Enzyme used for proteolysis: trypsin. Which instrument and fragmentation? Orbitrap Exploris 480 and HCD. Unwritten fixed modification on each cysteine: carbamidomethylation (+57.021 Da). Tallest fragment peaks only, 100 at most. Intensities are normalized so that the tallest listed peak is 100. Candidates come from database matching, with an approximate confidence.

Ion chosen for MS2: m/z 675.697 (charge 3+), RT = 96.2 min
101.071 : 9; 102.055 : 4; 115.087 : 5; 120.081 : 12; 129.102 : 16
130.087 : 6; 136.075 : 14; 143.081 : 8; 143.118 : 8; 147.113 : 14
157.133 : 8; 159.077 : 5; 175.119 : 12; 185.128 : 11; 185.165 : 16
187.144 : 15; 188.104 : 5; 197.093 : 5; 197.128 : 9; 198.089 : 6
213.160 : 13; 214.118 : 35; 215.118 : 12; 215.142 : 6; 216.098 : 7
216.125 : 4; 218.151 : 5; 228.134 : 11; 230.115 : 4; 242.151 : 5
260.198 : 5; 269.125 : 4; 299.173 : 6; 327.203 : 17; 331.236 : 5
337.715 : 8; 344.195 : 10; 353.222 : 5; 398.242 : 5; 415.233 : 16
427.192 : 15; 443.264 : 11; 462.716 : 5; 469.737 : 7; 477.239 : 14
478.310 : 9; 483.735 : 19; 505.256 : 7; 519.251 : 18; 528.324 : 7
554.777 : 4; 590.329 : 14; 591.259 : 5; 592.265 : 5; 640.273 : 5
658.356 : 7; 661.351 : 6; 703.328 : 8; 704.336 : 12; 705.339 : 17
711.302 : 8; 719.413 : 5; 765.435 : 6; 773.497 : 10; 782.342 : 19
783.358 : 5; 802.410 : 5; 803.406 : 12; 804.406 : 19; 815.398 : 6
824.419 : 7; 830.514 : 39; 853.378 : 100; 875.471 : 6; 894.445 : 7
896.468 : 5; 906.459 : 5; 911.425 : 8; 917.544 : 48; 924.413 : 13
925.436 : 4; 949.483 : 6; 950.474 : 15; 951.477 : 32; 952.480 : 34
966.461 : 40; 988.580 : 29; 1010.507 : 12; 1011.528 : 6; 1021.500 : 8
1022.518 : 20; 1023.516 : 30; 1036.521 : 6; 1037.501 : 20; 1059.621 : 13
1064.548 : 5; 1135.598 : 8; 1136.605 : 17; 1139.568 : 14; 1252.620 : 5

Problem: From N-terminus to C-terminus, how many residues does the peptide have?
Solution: 21 amino acid residues.

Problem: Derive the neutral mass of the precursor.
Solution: The m/z less the proton mass (1.00728), all multiplied by 3, is 2024.069 Da.

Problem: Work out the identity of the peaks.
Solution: y1 at 147.113, y2 at 260.198, y3 at 331.236, y4 at 478.310, y6++ at 337.715, y7 at 773.497, y8 at 830.514, y9 at 917.544, y10 at 988.580, y11 at 1059.621, b6 at 640.273, b7 at 711.302, b8 at 782.342, b9 at 853.378, b9++ at 427.192, b10 at 966.461, b10++ at 483.735, b11 at 1037.501, b11++ at 519.251, b12++ at 554.777, y1-H2O at 129.102, y1-NH3 at 130.087, int. ASG-H2O at 198.089, int. AAA at 214.118, int. ASG at 216.098, int. AAS at 230.115, int. AAAI at 327.203, int. PVF at 344.195, int. PVFA at 415.233, int. VPVF at 443.264, imm. Q at 101.071, imm. F at 120.081

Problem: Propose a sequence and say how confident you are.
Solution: STQDHAAAAIAASGVPVFAIK (prob. 0.99)

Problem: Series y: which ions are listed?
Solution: y1, y2, y3, y4, y6, y7, y8, y9, y10 and y11.

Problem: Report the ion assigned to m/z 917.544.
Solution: m/z 917.544 is assigned as y9, that is, the last 9 residues (SGVPVFAIK), charge 1+.